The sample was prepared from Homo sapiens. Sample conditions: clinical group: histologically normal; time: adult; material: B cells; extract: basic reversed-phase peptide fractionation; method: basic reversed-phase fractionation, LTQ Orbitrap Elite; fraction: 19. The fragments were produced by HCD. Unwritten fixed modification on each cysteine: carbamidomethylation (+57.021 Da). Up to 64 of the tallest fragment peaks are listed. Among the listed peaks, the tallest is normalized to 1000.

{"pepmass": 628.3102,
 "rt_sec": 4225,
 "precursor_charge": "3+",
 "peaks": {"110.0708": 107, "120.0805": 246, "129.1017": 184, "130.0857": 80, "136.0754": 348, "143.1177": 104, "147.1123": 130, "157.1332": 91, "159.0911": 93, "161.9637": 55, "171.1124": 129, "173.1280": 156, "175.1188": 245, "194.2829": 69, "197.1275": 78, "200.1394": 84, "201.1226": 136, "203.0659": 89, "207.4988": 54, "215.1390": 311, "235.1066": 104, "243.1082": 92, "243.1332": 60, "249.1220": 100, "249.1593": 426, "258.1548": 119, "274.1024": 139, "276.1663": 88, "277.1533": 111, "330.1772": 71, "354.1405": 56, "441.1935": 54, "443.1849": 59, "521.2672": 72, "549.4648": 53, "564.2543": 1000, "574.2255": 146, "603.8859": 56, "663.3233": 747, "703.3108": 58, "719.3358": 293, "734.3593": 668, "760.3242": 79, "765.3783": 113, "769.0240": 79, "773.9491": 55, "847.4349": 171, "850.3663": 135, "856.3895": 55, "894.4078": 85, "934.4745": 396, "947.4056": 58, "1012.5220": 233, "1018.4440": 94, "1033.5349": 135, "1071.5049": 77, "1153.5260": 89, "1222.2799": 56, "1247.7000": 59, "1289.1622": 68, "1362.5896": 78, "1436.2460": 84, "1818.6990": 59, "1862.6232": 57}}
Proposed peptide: YIAEQNMVSIAVGCATR
P(correct): 0.99
Modified residues: only the fixed ones; Backbone bonds with an ion: 10 of 16; Precursor neutral mass: 1881.909 Da
Assignments: 136.0754 imm(Y), 143.1177 int(AV-CO), 171.1124 int(AV), 173.1280 int(SI-CO), 175.1188 y_1, 201.1226 int(SI), 243.1082 int(QN), 249.1593 a_2, 258.1548 y_2-H2O, 276.1663 y_2, 277.1533 b_2, 330.1772 b_3-H2O, 443.1849 int(AEQN), 564.2543 y_5, 663.3233 y_6, 719.3358 b_6, 734.3593 y_7, 847.4349 y_8, 850.3663 b_7, 934.4745 y_9, 1033.5349 y_10